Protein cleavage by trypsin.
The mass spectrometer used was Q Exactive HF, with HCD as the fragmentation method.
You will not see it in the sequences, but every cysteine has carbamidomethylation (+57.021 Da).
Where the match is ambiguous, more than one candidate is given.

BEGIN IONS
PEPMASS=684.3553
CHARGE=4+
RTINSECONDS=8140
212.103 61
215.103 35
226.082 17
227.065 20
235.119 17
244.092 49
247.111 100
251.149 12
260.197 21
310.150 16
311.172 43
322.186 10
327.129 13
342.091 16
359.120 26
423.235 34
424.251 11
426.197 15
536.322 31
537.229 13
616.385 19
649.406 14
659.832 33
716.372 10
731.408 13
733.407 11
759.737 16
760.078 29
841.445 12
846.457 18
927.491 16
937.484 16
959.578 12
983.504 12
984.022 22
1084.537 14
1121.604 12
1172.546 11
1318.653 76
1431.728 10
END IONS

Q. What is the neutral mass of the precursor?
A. 2733.392 Da = 4 × (m/z − 1.00728).

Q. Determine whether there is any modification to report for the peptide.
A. No reportable modification.

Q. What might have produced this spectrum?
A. VDQDPNVITAHLIPHTHDDLGWIK - confident

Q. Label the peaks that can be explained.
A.
215.103 → b2
260.197 → y2
310.150 → TAH internal
311.172 → PNV internal
322.186 → AHL internal
327.129 → DPN internal
359.120 → DQD internal
423.235 → ITAH internal
426.197 → DPNV internal
537.229 → b5-H2O
616.385 → y5
659.832 → y11²⁺
716.372 → y12²⁺
731.408 → y6
759.737 → y20³⁺
760.078 → y20³⁺ isotope
841.445 → y14²⁺
927.491 → y16²⁺
983.504 → y8
984.022 → y17²⁺
1084.537 → y9
1172.546 → b11-H2O
1318.653 → y11
1431.728 → y12

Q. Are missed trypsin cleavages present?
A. No.

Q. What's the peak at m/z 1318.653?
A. m/z 1318.653 corresponds to y11, i.e. the last 11 residues (PHTHDDLGWIK), charge 1+.